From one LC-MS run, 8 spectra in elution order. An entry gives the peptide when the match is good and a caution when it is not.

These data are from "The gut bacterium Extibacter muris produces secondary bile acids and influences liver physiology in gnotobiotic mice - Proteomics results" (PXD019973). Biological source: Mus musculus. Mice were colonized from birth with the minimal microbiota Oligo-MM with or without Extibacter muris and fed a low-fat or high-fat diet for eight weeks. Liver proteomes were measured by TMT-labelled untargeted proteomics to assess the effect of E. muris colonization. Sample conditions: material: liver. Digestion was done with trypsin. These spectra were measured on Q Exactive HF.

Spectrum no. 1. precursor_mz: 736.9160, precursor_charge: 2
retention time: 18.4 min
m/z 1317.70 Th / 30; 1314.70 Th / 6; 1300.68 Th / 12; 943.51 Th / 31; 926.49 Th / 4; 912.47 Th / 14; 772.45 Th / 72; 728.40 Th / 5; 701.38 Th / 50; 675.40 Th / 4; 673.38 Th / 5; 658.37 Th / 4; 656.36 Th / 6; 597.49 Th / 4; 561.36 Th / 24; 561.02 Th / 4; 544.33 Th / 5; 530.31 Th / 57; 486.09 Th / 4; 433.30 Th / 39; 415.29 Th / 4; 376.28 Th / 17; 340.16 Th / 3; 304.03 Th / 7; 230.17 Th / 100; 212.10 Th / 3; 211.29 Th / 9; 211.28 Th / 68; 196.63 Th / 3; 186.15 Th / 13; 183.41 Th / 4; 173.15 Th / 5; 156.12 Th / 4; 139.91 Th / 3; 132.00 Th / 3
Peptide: (+229.16)-KGDGNPNQGK(+229.16)
How sure: weak
Next best: K(+229.16)GDGNPNQGK(+229.16) [very weak]
Neutral mass: 1471.817 Da
Ion assignments under the best match: [(212.10, "int(NP)"), (230.17, "intact tag"), (340.16, "int(PNQ)"), (376.28, "y1"), (415.29, "b2"), (433.30, "y2"), (530.31, "b3"), (544.33, "y3-NH3"), (561.36, "y3"), (658.37, "y4-NH3"), (673.38, "a5"), (675.40, "y4"), (701.38, "b5"), (728.40, "prec-NH3(2+)"), (772.45, "y5"), (912.47, "b7"), (926.49, "y7-NH3"), (943.51, "y7")]

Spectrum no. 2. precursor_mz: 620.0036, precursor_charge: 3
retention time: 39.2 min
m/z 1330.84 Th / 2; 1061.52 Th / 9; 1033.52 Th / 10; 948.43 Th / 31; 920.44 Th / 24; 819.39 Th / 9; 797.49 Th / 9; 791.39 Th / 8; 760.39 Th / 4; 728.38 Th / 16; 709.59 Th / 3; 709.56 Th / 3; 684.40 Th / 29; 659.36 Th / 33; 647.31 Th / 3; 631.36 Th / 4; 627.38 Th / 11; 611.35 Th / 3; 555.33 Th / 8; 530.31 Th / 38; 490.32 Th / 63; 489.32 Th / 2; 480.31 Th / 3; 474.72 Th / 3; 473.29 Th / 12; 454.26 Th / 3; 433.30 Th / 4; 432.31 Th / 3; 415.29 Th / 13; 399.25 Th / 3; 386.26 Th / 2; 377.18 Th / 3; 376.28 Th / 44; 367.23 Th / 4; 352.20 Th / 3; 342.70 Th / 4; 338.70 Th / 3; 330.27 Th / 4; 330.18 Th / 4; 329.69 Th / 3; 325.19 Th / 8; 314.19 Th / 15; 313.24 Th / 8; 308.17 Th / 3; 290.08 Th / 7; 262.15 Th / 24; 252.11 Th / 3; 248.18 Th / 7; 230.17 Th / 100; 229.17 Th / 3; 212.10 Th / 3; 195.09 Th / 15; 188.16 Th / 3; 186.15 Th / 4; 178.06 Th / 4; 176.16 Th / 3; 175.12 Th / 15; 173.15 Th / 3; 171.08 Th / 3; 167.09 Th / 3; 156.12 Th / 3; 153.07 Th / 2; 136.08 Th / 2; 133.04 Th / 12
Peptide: K(+229.16)GDEC(+57.02)ELLGHNK(+229.16)
How sure: very strong
Precursor error: +3.7 ppm; Intensity explained: 75%; Bonds covered: 10 of 11; Neutral mass: 1856.989 Da
Ion assignments: [(133.04, "Imm-C(cam)"), (167.09, "int(GH-CO)"), (195.09, "int(GH)"), (230.17, "intact tag"), (252.11, "int(HN)"), (290.08, "int(EC(+57.02))"), (308.17, "int(LGH)"), (314.19, "y3(2+)"), (330.18, "b4(2+)"), (330.27, "a1"), (342.70, "y4(2+)"), (376.28, "y1"), (399.25, "y5(2+)"), (415.29, "b2"), (473.29, "y2-NH3"), (474.72, "b6(2+)"), (490.32, "y2"), (530.31, "b3"), (627.38, "y3"), (631.36, "a4"), (659.36, "b4"), (684.40, "y4"), (791.39, "a5"), (797.49, "y5"), (819.39, "b5"), (920.44, "a6"), (948.43, "b6"), (1033.52, "a7"), (1061.52, "b7")]

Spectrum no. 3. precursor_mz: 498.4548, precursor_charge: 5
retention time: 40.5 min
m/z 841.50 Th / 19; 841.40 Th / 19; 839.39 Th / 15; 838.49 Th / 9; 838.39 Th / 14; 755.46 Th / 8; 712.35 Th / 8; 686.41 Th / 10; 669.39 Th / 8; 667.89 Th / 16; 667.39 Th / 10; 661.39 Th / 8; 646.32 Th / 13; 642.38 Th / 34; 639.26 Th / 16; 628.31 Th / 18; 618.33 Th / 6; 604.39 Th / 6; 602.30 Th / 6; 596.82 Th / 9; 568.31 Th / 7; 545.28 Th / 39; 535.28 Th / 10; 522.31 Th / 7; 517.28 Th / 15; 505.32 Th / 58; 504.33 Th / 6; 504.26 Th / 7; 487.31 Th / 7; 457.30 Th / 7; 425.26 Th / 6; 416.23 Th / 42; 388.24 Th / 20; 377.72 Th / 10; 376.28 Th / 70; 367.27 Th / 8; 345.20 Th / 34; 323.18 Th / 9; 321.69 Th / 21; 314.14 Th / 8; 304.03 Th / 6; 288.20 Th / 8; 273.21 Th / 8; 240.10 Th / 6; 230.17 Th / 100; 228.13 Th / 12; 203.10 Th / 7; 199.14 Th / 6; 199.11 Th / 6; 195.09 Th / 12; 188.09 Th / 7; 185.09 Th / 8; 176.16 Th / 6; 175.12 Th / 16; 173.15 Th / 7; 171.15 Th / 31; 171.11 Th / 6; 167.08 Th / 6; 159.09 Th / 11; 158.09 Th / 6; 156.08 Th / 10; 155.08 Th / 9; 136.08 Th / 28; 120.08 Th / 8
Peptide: (+229.16)-DAETEQGPTHGHGWLHEK(+229.16) isolated at M+1
How sure: very strong
Intensity explained: 55%; Bonds covered: 9 of 17; Neutral mass: 2487.238 Da (M+1 peak)
Ion assignments: [(155.08, "int(GP)"), (159.09, "Imm-W"), (171.11, "int(PT-CO)"), (195.09, "int(HG)"), (199.11, "int(PT)"), (230.17, "intact tag"), (321.69, "y3(2+)"), (345.20, "b1"), (376.28, "y1"), (388.24, "a2"), (416.23, "b2"), (487.31, "y2-H2O"), (505.32, "y2"), (517.28, "a3"), (545.28, "b3"), (596.82, "y8(2+)"), (618.33, "a4"), (628.31, "b4-H2O"), (642.38, "y3"), (646.32, "b4"), (755.46, "y4")]

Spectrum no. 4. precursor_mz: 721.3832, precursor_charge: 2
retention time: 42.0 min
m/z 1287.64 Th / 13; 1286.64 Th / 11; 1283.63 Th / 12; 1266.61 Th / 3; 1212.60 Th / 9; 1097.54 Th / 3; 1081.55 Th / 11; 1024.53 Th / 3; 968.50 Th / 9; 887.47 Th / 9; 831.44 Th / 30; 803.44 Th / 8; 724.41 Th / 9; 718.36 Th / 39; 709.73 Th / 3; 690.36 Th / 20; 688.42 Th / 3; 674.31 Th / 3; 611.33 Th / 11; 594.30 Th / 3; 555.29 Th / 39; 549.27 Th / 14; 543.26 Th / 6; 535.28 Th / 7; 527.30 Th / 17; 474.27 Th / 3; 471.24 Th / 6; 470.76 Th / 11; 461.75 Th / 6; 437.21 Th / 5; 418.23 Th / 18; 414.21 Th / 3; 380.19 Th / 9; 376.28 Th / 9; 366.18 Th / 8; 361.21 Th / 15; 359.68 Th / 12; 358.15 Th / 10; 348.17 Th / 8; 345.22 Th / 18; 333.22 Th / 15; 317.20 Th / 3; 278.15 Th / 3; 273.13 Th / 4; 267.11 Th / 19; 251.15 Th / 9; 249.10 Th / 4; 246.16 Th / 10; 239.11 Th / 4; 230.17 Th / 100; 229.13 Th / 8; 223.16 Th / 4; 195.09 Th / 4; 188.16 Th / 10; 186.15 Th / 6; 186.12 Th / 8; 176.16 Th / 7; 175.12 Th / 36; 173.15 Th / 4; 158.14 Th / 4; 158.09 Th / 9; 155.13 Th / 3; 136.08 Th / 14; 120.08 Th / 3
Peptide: (+229.16)-MGHYLHEVAR
How sure: very strong
Precursor error: +1.4 ppm; Intensity explained: 78%; Bonds covered: 9 of 9; Neutral mass: 1440.752 Da
Ion assignments: [(136.08, "Imm-Y"), (158.09, "y1-NH3"), (175.12, "y1"), (195.09, "int(GH)"), (223.16, "int(LH-CO)"), (229.13, "y2-NH3"), (230.17, "intact tag"), (239.11, "int(HE-CO)"), (246.16, "y2"), (249.10, "int(HE-H2O)"), (251.15, "int(LH)"), (267.11, "int(HE)"), (333.22, "a1"), (345.22, "y3"), (348.17, "int(HEV-H2O)"), (358.15, "int(GHY)"), (361.21, "b1"), (366.18, "int(HEV)"), (380.19, "int(LHE)"), (414.21, "int(HYL)"), (418.23, "b2"), (437.21, "int(HEVA)"), (471.24, "int(GHYL)"), (474.27, "y4"), (527.30, "a3"), (543.26, "int(YLHE)"), (549.27, "b7(2+)"), (555.29, "b3"), (594.30, "y5-NH3"), (611.33, "y5"), (690.36, "a4"), (718.36, "b4"), (724.41, "y6"), (803.44, "a5"), (831.44, "b5"), (887.47, "y7"), (968.50, "b6"), (1024.53, "y8"), (1081.55, "y9"), (1097.54, "b7")]

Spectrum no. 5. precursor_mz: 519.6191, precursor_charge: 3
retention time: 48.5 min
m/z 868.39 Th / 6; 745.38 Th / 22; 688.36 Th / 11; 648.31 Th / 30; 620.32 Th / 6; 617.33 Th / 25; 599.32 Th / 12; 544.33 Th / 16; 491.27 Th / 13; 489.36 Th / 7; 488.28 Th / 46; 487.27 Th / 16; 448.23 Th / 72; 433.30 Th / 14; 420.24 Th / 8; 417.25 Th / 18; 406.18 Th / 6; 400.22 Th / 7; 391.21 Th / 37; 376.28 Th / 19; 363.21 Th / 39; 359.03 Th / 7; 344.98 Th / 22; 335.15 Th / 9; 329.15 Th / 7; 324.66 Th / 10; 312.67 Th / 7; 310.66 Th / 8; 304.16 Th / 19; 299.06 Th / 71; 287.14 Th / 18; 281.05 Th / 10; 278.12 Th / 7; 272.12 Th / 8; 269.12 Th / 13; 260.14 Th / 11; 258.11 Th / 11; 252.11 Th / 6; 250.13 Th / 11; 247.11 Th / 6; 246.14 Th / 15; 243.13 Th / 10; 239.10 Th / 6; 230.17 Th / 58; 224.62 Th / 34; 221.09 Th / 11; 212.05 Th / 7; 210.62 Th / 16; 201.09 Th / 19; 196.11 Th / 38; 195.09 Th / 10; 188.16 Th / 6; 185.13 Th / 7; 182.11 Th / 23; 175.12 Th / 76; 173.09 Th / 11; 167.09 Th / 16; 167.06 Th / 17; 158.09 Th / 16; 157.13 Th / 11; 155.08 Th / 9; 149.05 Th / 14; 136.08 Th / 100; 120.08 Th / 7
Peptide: unassigned
Neutral mass: 1555.835 Da

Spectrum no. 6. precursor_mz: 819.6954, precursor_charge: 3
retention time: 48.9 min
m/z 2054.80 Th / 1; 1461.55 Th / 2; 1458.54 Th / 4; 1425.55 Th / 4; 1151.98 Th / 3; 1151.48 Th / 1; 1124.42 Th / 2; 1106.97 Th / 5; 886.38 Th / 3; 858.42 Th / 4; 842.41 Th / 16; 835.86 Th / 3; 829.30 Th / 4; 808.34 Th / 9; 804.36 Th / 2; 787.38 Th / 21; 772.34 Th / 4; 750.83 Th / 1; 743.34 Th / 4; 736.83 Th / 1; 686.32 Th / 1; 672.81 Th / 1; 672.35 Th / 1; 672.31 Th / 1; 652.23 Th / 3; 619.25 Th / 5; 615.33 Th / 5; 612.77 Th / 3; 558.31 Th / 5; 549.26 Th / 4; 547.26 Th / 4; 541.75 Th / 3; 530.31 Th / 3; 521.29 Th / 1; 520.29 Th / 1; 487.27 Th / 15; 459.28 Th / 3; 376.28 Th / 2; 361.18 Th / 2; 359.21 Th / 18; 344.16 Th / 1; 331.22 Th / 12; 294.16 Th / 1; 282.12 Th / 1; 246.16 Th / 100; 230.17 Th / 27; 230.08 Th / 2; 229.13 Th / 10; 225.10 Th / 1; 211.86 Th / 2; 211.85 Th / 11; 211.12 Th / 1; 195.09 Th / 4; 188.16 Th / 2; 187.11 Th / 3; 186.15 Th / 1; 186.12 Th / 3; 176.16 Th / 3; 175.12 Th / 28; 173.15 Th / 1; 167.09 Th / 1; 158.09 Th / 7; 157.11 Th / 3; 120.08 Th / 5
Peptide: (+229.16)-EQAGGDATENFEDVGHSTDAR, carrying a sodium ion in place of a proton (+21.982 Da) at an undetermined site
How sure: strong
Neutral mass: 2456.064 Da
Ion assignments: [(120.08, "Imm-F"), (157.11, "y1-H2O"), (158.09, "y1-NH3"), (167.09, "int(GH-CO)"), (175.12, "y1"), (195.09, "int(GH)"), (225.10, "int(HS)"), (229.13, "y2-NH3"), (230.08, "int(GGD)"), (230.17, "intact tag"), (246.16, "y2"), (282.12, "int(GHS)"), (294.16, "int(VGH)"), (331.22, "a1"), (344.16, "y3-NH3"), (359.21, "b1"), (361.18, "y3"), (459.28, "a2"), (487.27, "b2"), (530.31, "a3"), (549.26, "y5"), (558.31, "b3"), (615.33, "b4"), (672.35, "b5"), (686.32, "y6"), (743.34, "y7"), (787.38, "b6"), (835.86, "y15(2+)"), (842.41, "y8"), (858.42, "b7")]

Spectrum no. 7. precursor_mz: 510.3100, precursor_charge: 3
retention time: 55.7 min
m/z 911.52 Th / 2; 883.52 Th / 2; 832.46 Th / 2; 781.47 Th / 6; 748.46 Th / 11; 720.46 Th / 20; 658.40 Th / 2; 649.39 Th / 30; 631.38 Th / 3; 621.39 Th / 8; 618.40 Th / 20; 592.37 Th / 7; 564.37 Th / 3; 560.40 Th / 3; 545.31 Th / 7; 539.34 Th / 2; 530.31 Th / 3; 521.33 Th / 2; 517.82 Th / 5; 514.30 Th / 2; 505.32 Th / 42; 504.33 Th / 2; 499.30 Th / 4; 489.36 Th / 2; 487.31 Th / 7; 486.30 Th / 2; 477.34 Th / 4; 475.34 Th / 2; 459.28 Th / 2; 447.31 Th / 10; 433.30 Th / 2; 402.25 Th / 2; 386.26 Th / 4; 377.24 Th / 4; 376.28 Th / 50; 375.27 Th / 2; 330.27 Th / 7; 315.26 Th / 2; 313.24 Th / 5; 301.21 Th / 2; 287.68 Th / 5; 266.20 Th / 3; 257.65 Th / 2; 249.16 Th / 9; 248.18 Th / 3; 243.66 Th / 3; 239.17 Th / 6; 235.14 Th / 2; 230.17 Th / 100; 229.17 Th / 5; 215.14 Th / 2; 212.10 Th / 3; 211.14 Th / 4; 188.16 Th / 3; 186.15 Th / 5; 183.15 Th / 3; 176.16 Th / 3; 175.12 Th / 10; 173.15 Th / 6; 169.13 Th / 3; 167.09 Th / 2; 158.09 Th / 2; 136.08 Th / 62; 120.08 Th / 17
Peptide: K(+229.16)FSGVYLEK(+229.16)
How sure: moderate
Next best: (+229.16)-KFSGVYLEK(+229.16) [very weak]
Neutral mass: 1527.908 Da
Ion assignments under the best match: [(120.08, "Imm-F"), (136.08, "Imm-Y"), (230.17, "intact tag"), (287.68, "b3-H2O(2+)"), (330.27, "a1"), (376.28, "y1"), (477.34, "a2"), (487.31, "y2-H2O"), (505.32, "y2"), (564.37, "a3"), (592.37, "b3"), (618.40, "y3"), (621.39, "a4"), (631.38, "b4-H2O"), (649.39, "b4"), (720.46, "a5"), (748.46, "b5"), (781.47, "y4"), (883.52, "a6"), (911.52, "b6")]

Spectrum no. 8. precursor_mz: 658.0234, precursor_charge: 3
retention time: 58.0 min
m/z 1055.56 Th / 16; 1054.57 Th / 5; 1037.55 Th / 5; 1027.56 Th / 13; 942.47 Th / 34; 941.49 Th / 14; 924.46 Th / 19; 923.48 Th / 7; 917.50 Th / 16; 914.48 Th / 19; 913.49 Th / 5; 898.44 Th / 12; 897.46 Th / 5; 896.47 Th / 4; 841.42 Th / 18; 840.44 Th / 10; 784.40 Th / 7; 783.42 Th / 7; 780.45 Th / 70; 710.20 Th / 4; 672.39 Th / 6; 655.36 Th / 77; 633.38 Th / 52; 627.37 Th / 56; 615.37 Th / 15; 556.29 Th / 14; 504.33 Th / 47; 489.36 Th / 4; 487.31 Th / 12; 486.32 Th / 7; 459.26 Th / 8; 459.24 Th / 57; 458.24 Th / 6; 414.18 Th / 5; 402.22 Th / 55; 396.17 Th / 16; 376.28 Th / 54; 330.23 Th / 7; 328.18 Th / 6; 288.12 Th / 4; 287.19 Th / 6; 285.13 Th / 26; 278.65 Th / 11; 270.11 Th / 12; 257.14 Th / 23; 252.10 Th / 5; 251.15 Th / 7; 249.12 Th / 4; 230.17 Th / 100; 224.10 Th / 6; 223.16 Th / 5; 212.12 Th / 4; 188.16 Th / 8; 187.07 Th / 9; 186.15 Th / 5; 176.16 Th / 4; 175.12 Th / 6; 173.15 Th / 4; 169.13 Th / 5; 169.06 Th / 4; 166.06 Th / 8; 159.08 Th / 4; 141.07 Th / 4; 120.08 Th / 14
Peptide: (+229.16)-GDGPVQ(+0.98)GTIHFEQK(+229.16)
How sure: strong
Precursor error: +0.8 ppm; Intensity explained: 83%; Bonds covered: 13 of 13; Neutral mass: 1971.048 Da
Ion assignments: [(120.08, "Imm-F"), (141.07, "int(GT-H2O)"), (159.08, "int(GT)"), (187.07, "int(Q(+0.98)G)"), (223.16, "int(IH-CO)"), (230.17, "intact tag"), (251.15, "int(IH)"), (257.14, "int(HF-CO)"), (270.11, "int(DGP)"), (285.13, "int(HF)"), (287.19, "b1"), (288.12, "int(Q(+0.98)GT)"), (376.28, "y1"), (396.17, "int(HFE-H2O)"), (402.22, "b2"), (414.18, "int(HFE)"), (459.24, "b3"), (459.26, "y5(2+)"), (486.32, "y2-H2O"), (487.31, "y2-NH3"), (504.33, "y2"), (556.29, "b4"), (615.37, "y3-H2O"), (627.37, "a5"), (633.38, "y3"), (655.36, "b5"), (780.45, "y4"), (784.40, "b6"), (841.42, "b7"), (914.48, "a8"), (917.50, "y5"), (924.46, "b8-H2O"), (942.47, "b8"), (1027.56, "a9"), (1037.55, "b9-H2O"), (1055.56, "b9")]